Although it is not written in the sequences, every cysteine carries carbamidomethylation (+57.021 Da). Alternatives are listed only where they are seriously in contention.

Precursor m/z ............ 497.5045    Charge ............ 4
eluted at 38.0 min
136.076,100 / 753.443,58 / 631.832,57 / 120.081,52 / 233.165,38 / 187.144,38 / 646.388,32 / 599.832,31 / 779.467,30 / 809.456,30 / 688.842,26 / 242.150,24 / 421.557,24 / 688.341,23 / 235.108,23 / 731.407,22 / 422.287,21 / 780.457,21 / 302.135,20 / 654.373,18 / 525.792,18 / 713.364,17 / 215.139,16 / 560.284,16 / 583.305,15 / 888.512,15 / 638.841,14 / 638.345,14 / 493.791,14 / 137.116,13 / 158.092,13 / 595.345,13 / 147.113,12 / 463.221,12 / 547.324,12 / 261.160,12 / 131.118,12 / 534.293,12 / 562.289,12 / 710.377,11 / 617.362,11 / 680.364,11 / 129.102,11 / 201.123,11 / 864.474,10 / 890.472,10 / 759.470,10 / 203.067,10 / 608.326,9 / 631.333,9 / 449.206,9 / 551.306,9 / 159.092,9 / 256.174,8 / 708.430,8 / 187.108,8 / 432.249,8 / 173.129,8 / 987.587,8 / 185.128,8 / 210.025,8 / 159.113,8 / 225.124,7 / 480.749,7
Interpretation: FLSDVYPDGFK[+8.0142]GHM[+15.9949]LTK[+8.0142] [strong, 90%] / FLSDVYPDGFK[+8.0142]GH[+15.9949]MLTK[+8.0142] [very weak, 5%]
Monoisotopic mass: 1985.9892 Da; Share of listed intensity explained: 40%; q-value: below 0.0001; Protein: Propionyl-CoA carboxylase alpha chain, mitochondrial (PCCA, P05165); Position in protein: 503-519; Neutral mass: 1985.989 Da; Order not shown by the fragments: F1-L2, S3-D4, G9-K11, G12-L15, T16-K17
Peak annotations under the best match: 120.08 (imm. F); 136.08 (imm. Y); 137.12 (y1-18); 233.17 (a2); 256.17 (y2); 261.16 (b2); 302.14 (internal SDV); 421.56 (y11^3+); 463.22 (b4); 493.79 (y9-64^2+); 525.79 (y9^2+); 534.29 (a5); 551.31 (y10-64^2+); 562.29 (b5); 583.31 (y10^2+); 599.83 (y11-64^2+); 631.83 (y11^2+); 710.38 (y6); 713.36 (y12^2+)

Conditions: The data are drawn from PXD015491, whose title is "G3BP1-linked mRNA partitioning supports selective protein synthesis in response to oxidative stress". The sample comes from Homo sapiens. Conditions of this sample: strain: PC-3; material: cells; extract: streptavidin pull-down of APEX-biotinylated proteins; silac mix: light empty-vector APEX control and heavy APEX-G3BP1. Proteolysis: trypsin. MS instrument: Orbitrap Fusion Lumos | fragmentation: HCD.